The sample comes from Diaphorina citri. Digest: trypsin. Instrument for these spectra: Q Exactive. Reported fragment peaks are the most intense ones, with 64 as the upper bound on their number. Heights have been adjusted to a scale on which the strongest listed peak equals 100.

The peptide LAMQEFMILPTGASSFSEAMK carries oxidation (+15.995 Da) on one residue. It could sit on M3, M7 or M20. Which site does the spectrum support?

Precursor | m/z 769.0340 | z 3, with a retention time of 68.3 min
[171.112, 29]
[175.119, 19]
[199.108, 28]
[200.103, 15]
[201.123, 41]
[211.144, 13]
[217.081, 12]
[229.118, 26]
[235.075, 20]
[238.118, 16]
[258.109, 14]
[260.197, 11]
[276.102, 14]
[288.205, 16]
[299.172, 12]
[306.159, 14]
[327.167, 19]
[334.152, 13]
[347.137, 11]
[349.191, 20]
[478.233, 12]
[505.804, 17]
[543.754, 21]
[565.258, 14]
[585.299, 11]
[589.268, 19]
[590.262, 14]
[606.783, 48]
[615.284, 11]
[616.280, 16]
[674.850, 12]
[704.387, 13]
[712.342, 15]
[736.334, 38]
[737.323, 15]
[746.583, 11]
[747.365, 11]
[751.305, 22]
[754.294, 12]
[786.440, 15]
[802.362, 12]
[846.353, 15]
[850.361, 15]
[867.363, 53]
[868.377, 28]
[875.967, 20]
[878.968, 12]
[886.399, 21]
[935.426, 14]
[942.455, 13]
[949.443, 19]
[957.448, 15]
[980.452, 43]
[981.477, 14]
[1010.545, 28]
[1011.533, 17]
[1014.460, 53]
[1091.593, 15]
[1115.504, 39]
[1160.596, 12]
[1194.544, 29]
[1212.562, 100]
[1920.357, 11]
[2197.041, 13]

The site that agrees with b5 at 589.268 and b6 at 736.334 is M3 and not M7. b7 at 867.363, y10 at 1014.460 and y12 at 1212.562: consistent with M3, not with M20. So it is M3: LAM(+15.99)QEFMILPTGASSFSEAMK.

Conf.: 0.99
Fragment annotation:
1212.56	y12
867.36	b7
1014.46	y10
606.78	y12++
980.45	b8
1115.50	y11
736.33	b6
1194.54	y12-H2O
171.11	int. PT-CO
868.38	y8-H2O
199.11	int. PT
886.40	y8
349.19	y3
589.27	b5
327.17	int. PTGA
957.45	y9
712.34	y6
850.36	b7-NH3
565.26	y5
276.10	int. M(+15.99)Q
258.11	int. QE
211.14	int. LP
478.23	y4
217.08	int. SE
347.14	int. AM(+15.99)Q